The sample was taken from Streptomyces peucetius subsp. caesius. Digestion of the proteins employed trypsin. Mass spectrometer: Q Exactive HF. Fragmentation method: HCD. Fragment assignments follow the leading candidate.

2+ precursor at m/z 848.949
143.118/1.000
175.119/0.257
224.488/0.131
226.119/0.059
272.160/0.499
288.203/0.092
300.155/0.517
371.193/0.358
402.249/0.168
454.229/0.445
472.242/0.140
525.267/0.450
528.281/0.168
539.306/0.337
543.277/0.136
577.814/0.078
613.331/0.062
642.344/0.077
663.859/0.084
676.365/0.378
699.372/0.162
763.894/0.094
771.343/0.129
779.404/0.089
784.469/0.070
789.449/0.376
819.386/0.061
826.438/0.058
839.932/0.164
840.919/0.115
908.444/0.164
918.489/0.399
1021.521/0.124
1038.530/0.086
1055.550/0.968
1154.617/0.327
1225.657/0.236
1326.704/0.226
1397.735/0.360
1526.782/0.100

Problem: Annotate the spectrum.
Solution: a1 143.118; y1 175.119; a2 272.160; y2 288.203; b2 300.155; b3 371.193; y3 402.249; b4-H2O 454.229; b4 472.242; b5-H2O 525.267; y8 2+ 528.281; y4 539.306; b5 543.277; y9 2+ 577.814; y10 2+ 613.331; b6 642.344; y11 2+ 663.859; y5 676.365; y12 2+ 699.372; y13 2+ 763.894; b7 779.404; y6 789.449; b8 908.444; y7 918.489; b9 1021.521; y8-NH3 1038.530; y8 1055.550; y9 1154.617; y10 1225.657; y11 1326.704; y12 1397.735; y13 1526.782

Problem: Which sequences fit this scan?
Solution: [Carbamidomethyl]-LEATAVHELHHNLR
Confidence: probable, 90%
Competing matches: nothing close

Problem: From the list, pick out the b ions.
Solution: b2, b3, b4, b5, b6, b7, b8 and b9.

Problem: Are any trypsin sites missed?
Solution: The peptide contains none.

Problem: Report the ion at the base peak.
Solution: The signal at m/z 143.118 is annotated a1: the first residue (L), charge 1+, minus CO.

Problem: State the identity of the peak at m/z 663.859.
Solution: What appears at m/z 663.859 is y11 2+, namely the last 11 residues (TAVHELHHNLR), charge 2+.